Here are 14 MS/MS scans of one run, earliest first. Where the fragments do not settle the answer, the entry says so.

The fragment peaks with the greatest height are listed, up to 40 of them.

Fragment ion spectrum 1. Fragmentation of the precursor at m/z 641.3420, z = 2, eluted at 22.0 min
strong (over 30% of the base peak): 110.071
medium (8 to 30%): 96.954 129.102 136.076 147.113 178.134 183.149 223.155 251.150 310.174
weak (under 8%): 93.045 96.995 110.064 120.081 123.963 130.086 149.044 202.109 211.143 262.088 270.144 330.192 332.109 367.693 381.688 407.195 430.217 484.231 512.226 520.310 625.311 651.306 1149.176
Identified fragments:
110.071	H immonium
129.102	y(1)-H2O
130.086	y(1)-NH3
136.076	Y immonium
147.113	y(1)
183.149	int PI-CO
211.143	int PI
223.155	a(2)
251.150	b(2)
310.174	y(2)
381.688	b(6) 2+
430.217	b(7) 2+
484.231	a(4)
512.226	b(4)
520.310	y(4)
625.311	b(5)
Ranking: {"HLSC[+71.0371]LHPIYK": "75%"}

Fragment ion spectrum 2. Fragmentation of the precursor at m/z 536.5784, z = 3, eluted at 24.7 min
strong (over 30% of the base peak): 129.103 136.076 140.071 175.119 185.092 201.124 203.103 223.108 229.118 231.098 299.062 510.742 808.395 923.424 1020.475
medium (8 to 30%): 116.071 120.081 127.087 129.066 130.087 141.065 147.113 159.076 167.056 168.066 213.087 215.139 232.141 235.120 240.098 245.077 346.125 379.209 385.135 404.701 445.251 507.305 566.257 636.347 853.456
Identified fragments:
120.081	F immonium
175.119	y(1)
201.124	int DL-CO
203.103	a(2)
213.087	b(2)-H2O
229.118	int DL
231.098	b(2)
232.141	y(2)
245.077	int ED
346.125	b(3)
379.209	y(3)
385.135	int PN[+0.9840]GD
404.701	y(7) 2+
507.305	y(4)
510.742	y(9) 2+
566.257	y(10)-H2O 2+
636.347	y(5)
808.395	y(7)
923.424	y(8)
1020.475	y(9)
Ranking: {"TEDLEPN[+0.9840]GDEKFGR": "90%"}

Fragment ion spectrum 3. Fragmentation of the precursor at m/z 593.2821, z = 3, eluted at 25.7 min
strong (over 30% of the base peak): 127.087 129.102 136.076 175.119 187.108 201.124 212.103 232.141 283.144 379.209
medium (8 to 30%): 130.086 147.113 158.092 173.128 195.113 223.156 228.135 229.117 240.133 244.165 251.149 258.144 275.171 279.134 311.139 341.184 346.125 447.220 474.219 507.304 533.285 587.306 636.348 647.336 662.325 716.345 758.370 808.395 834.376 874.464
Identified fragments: none made
Ranking: no confident match

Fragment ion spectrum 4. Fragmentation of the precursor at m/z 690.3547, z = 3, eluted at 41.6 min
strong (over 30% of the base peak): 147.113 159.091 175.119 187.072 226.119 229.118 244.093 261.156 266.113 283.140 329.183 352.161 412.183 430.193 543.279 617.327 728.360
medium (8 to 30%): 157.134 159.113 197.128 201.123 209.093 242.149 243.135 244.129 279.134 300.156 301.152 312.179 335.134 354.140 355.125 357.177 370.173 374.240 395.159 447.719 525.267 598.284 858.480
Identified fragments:
147.113	y(1)
187.072	int GE
201.123	int VE-CO
226.119	int PQ
229.118	int VE
242.149	int LQ
243.135	int EL
244.093	int GGE
244.129	y(2)-NH3
261.156	y(2)
283.140	b(2)-H2O
300.156	int VEA
301.152	b(2)
357.177	int EIN
370.173	int PQGS
374.240	y(3)
412.183	b(3)-H2O
430.193	b(3)
447.719	b(8)-H2O 2+
525.267	b(4)-H2O
543.279	b(4)
598.284	int PQGSVE
617.327	y(6)
728.360	y(7)-NH3
Ranking: {"[+43.0058]-EKELPQGSVEALQGGEINK": "30%", "EK[+43.0058]ELPQGSVEALQGGEINK": "10%"}

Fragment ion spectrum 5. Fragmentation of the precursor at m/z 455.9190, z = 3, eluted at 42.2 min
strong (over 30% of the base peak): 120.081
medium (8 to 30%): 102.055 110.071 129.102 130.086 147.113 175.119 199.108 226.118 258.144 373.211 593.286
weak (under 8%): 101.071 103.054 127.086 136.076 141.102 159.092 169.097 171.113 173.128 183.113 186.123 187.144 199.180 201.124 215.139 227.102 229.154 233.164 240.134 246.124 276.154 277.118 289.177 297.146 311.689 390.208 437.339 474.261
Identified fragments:
102.055	E immonium
120.081	F immonium
129.102	y(1)-H2O
130.086	y(1)-NH3
147.113	y(1)
171.113	int TP-CO
187.144	int IT-CO
199.108	int TP
215.139	int IT
227.102	int PE
258.144	y(2)-H2O
276.154	y(2)
277.118	int FE
373.211	y(3)
390.208	b(3)
474.261	y(4)
Ranking: {"FGK[+57.0215]LFEITPEK": "30%", "[+57.0215]-FGKLFEITPEK": "30%", "FGKLFE[+57.0215]ITPEK": "10%"}

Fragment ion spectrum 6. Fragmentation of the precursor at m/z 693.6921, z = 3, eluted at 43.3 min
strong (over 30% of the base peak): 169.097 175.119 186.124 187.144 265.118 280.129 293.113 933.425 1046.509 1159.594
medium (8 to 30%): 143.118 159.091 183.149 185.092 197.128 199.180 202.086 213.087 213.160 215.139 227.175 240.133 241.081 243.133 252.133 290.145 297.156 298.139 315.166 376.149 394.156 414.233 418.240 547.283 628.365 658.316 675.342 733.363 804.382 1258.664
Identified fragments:
175.119	y(1)
187.144	int TI-CO
197.128	int TI-H2O
199.180	int LL-CO
213.160	int VL
215.139	int TI
227.175	int LL
243.133	int IE
265.118	a(2)
290.145	y(2)
293.113	b(2)
297.156	int EK[+57.0215]-H2O
315.166	int EK[+57.0215]
376.149	b(3)-H2O
394.156	b(3)
414.233	int EK[+57.0215]V
418.240	y(3)
547.283	y(4)
658.316	y(5)-NH3
675.342	y(5)
804.382	y(6)
933.425	y(7)
1046.509	y(8)
1159.594	y(9)
1258.664	y(10)
Ranking: {"YETIEK[+57.0215]VLLEEQEKDR": "65%", "YETIE[+57.0215]KVLLEEQEKDR": "5%"}

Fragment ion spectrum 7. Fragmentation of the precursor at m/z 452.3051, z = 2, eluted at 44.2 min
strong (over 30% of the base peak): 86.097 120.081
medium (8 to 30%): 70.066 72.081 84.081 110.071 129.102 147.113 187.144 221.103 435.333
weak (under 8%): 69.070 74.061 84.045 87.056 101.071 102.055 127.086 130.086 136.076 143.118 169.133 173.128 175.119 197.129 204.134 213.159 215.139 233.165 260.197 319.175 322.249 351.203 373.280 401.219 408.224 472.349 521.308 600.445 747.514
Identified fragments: none made
Ranking: unassigned

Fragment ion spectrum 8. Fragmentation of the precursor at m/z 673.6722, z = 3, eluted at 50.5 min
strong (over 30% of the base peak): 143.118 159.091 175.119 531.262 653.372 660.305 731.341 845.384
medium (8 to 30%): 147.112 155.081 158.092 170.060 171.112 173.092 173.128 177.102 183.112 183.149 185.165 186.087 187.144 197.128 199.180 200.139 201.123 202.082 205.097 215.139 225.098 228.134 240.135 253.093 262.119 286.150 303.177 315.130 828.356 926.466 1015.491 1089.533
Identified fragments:
158.092	y(1)-NH3
175.119	y(1)
262.119	int GFG
286.150	y(2)-NH3
303.177	y(2)
315.130	int NAE
531.262	y(4)
660.305	y(5)
731.341	y(6)
828.356	y(7)-NH3
845.384	y(7)
1015.491	y(9)
Ranking: {"ASSNLNLVGFGINAENNQR as its M+1 isotope": "80%", "ASSNLN[+0.9840]LVGFGINAENNQR": "5%"}

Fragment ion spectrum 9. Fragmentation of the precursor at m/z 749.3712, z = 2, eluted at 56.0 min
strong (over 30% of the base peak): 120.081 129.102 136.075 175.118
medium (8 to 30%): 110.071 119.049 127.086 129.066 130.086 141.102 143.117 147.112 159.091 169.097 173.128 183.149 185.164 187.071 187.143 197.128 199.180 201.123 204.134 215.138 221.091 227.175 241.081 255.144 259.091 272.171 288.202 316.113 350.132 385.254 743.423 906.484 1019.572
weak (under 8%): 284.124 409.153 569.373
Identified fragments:
136.075	Y immonium
175.118	y(1)
221.091	b(2)
255.144	y(2)-NH3
272.171	y(2)
316.113	int GEE
350.132	b(3)
385.254	y(3)
409.153	int YC[+71.0371]A
569.373	y(5)
743.423	y(6)
906.484	y(7)
1019.572	y(8)
Ranking: {"YGEEIYC[+71.0371]AIIPR": "75%"}

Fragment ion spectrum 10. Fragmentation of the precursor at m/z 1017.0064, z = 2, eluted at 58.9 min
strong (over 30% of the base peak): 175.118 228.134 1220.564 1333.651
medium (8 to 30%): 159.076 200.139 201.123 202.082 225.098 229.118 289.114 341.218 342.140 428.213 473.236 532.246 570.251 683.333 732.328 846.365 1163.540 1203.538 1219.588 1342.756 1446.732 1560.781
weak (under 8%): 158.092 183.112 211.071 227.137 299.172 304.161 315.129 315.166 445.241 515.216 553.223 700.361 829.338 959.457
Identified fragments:
158.092	y(1)-NH3
159.076	b(2)
175.118	y(1)
200.139	int NL-CO
202.082	int SN
228.134	int NL
289.114	int SSN
299.172	int INA
304.161	y(2)
315.129	int NAE
315.166	int SNL
341.218	int LNL
342.140	b(4)-H2O
428.213	int INAE
445.241	a(5)
473.236	b(5)
515.216	y(4)-NH3
532.246	y(4)
570.251	b(6)-NH3
683.333	b(7)-NH3
700.361	b(7)
732.328	y(6)
829.338	y(7)-NH3
846.365	y(7)
959.457	y(8)
1163.540	y(10)
1203.538	y(11)-NH3
1220.564	y(11)
1333.651	y(12)
1446.732	y(13)
1560.781	y(14)
Ranking: {"ASSNLNLLGFGINAENNER": "99%"}

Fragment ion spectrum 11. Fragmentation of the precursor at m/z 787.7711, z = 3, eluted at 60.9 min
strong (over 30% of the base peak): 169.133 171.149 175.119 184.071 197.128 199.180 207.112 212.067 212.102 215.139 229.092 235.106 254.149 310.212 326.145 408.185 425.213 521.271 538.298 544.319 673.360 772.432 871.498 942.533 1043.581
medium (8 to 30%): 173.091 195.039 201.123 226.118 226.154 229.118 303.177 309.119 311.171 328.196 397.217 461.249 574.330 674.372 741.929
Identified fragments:
169.133	int PV-CO
173.091	int TA
175.119	y(1)
197.128	int PV
201.123	int VE-CO
212.067	b(2)-NH3
212.102	int NP
229.092	b(2)
229.118	int VE
254.149	int PGV
303.177	y(2)
309.119	b(3)-NH3
310.212	int PVL
311.171	int NPV
326.145	b(3)
328.196	int VGK[+43.0058]
397.217	a(4)
408.185	b(4)-NH3
425.213	b(4)
521.271	b(5)-NH3
538.298	b(5)
544.319	y(5)
673.360	y(6)
772.432	y(7)
871.498	y(8)
942.533	y(9)
1043.581	y(10)
Ranking: {"NNPVLIGEPGVGK[+43.0058]TAVVEGLAQR": "90%"}

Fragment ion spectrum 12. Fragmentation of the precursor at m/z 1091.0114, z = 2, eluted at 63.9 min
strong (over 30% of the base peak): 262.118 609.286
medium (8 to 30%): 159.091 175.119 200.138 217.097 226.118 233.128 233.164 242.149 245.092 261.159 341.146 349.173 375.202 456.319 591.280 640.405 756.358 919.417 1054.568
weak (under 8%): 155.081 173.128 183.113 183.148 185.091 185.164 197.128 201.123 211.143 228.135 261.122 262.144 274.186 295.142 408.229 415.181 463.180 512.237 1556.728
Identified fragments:
155.081	int PG
185.091	int SP
200.138	int NI-CO
226.118	int PGA
228.135	int NI
233.128	int PY-CO
245.092	b(2)-NH3
261.122	int PY
262.118	b(2)
262.144	y(2)
341.146	int PGAD
349.173	y(3)
375.202	b(3)
463.180	int PYSD
512.237	y(4)
591.280	y(5)-H2O
609.286	y(5)
756.358	y(6)
919.417	y(7)
1556.728	y(14)-CH4SO
Ranking: {"FNIVSPGADM[+15.9949]TIYFPYSDK": "75%", "FNIVSP[+15.9949]GADMTIYFPYSDK": "10%"}

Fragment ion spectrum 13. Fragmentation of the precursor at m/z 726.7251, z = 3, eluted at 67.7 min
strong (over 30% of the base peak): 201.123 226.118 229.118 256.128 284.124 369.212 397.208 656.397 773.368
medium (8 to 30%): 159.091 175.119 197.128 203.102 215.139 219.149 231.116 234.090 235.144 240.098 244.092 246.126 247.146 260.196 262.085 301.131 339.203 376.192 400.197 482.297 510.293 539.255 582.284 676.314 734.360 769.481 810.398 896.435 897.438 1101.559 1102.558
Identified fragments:
159.091	W immonium
235.144	a(2)
260.196	y(2)
656.397	y(6)
734.360	b(5)
769.481	y(7)
Ranking: {"VYK[+43.0058]NWVFTEQALPADLIK": "35%", "[+43.0058]-VYKNWVFTEQALPADLIK": "5%"}

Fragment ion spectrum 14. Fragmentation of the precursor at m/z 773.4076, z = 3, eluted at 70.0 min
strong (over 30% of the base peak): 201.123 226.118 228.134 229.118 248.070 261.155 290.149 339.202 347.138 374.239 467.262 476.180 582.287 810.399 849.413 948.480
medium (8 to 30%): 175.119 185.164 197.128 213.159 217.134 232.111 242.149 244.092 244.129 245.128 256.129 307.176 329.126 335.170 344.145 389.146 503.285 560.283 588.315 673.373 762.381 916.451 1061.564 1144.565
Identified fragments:
244.129	y(2)-NH3
261.155	y(2)
307.176	a(2)
329.126	int VSC[+57.0215]-H2O
335.170	b(2)
339.202	int PQL
344.145	int DLD
347.138	int VSC[+57.0215]
374.239	y(3)
389.146	int C[+57.0215]VE
467.262	int PQLQ
476.180	int SC[+57.0215]VE
503.285	y(4)
560.283	b(4)
582.287	int PQLQD
762.381	y(6)
849.413	y(7)
916.451	b(7)
948.480	y(8)
1061.564	y(9)
1144.565	b(9)
Ranking: {"K[+43.0058]YPQLQDLDILVSC[+57.0215]VEINK": "70%", "[+43.0058]-KYPQLQDLDILVSC[+57.0215]VEINK": "15%"}

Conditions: The digestion used trypsin. Ions fragmented via HCD.